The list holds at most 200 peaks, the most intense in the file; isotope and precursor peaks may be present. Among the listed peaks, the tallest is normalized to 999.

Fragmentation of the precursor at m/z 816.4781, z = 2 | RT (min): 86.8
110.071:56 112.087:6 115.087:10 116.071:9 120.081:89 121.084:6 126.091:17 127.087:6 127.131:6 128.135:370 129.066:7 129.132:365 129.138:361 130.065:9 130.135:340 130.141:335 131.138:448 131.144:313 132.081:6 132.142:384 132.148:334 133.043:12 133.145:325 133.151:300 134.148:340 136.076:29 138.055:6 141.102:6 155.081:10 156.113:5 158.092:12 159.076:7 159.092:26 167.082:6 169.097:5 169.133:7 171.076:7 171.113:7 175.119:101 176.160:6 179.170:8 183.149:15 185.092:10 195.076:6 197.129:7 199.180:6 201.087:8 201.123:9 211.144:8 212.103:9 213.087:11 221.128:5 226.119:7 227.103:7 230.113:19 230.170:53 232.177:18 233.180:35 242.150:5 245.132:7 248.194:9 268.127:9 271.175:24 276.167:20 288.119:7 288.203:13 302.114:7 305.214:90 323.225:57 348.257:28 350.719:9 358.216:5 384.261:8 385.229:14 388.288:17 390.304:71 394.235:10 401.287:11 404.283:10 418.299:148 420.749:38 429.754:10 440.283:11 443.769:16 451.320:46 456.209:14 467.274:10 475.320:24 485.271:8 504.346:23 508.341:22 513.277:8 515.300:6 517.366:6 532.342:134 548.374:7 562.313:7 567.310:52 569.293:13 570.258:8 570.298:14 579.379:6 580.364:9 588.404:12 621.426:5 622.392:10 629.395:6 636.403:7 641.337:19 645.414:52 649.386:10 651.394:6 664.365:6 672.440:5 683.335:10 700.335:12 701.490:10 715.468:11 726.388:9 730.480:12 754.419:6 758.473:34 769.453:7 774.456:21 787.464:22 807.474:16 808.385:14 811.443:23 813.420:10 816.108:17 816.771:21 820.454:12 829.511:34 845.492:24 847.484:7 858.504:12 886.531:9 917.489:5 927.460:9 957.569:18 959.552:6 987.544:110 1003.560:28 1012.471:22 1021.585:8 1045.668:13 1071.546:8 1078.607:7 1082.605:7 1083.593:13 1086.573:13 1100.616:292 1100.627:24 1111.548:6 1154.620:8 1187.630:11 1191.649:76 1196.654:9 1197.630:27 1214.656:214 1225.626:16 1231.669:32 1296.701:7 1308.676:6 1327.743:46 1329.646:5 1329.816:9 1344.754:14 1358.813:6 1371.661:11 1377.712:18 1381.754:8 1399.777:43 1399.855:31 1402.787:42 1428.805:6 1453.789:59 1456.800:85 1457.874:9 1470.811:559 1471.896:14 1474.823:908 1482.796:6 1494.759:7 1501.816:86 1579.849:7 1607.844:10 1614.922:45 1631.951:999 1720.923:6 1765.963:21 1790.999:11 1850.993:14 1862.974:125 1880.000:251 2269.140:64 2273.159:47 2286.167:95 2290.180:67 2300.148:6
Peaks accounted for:
175.119	y1
288.203	y2
401.287	y3
645.414	y5
774.456	y6
845.492	y7
1003.560	y9
1100.616	y10
1214.656	y11
418.299	b1
532.342	b2
629.395	b3
787.464	b5
858.504	b6
987.544	b7
1100.627	b8
1231.669	b9
1344.754	b10
158.092	y1-NH3
271.175	y2-NH3
384.261	y3-NH3
515.300	y4-NH3
1196.654	y11-H2O
1197.630	y11-NH3
769.453	b5-H2O
1083.593	b8-NH3
390.304	a1
504.346	a2
959.552	a7
807.474	parent-H2O^2
1631.951	parent
212.103	internal-ASA-H2O
230.113	internal-ASA
288.119	internal-SAE
358.216	internal-IML
456.209	internal-PASAE
569.293	internal-PASAEI
112.087	imm. R-NH3
305.214	intact tag
127.131	reporter ion
128.135	reporter ion
129.132	reporter ion
129.138	reporter ion
130.135	reporter ion
130.141	reporter ion
131.138	reporter ion
131.144	reporter ion
132.142	reporter ion
132.148	reporter ion
133.145	reporter ion
133.151	reporter ion
134.148	reporter ion
Proposed peptides:
1. [TMTpro]-LNPASAEIMLLR, confident, 99%
Mods: a TMTpro tag on the N-terminus
Elemental formula: C66[13C]7H127N17[15N]2O20S
Theoretical neutral mass: 1630.9401 Da
Explained intensity: 61%
Precursor neutral mass: 1630.942 Da
Order taken from the database: A4-S5

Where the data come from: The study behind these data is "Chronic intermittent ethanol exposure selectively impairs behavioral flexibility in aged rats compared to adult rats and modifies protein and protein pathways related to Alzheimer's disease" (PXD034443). Species sampled: Rattus norvegicus. The sample: material: hippocampus; time: aged (70 weeks old at start); tmt mix: ethanol gavage and water gavage rats; fraction: 10. Proteolytic enzyme: trypsin. The experiment used Q Exactive HF as its mass spectrometer.